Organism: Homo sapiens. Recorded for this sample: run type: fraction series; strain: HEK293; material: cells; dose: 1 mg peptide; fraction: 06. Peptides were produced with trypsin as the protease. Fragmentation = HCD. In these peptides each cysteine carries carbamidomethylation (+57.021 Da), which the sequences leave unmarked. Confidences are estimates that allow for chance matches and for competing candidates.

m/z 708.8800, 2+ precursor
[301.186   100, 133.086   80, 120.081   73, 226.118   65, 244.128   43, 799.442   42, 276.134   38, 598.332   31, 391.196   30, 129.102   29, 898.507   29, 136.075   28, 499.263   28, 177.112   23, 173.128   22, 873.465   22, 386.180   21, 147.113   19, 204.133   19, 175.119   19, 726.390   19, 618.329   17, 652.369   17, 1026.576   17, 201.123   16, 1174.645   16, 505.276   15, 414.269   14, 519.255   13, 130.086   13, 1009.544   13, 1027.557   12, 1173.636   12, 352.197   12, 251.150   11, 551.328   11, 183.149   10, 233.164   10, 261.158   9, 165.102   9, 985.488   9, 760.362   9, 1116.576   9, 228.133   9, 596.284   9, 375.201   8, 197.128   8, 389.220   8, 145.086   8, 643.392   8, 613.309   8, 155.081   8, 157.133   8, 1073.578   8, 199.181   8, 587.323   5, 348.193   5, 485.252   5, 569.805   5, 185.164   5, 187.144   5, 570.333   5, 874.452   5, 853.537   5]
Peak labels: 301.19 is y3; 120.08 is imm. F; 226.12 is b2-H2O; 244.13 is b2; 799.44 is y7; 276.13 is internal FQ; 391.20 is b3; 129.10 is y1-H2O; 898.51 is y8; 499.26 is internal FTHL; 386.18 is internal FTH; 147.11 is y1; 204.13 is y2; 618.33 is b5; 652.37 is y6; 1026.58 is y9; 1174.65 is y10 isotope; 505.28 is y9-NH3++; 414.27 is y4; 519.26 is b4; 130.09 is y1-NH3; 1009.54 is y9-NH3; 1173.64 is y10; 352.20 is internal THL; 251.15 is internal HL; 551.33 is y5; 233.16 is internal IF-CO; 261.16 is internal IF; 985.49 is b8-H2O; 1116.58 is b9; 228.13 is internal QV; 375.20 is internal FQV; 389.22 is internal IFQ; 155.08 is internal PG; 587.32 is y10++; 348.19 is internal VFT; 485.25 is internal VFTH
Proposed peptide: [+43.0058]-SIFQVFTHLPGK (99%)
Mods: carbamylation on the N-terminus | Mass error: -7.5 ppm | From protein: Exocyst complex component 6 (EXOC6, Q8TAG9) | Position in protein: 642-653 | Protein's organism: Homo sapiens | Observed mass: 1415.745 Da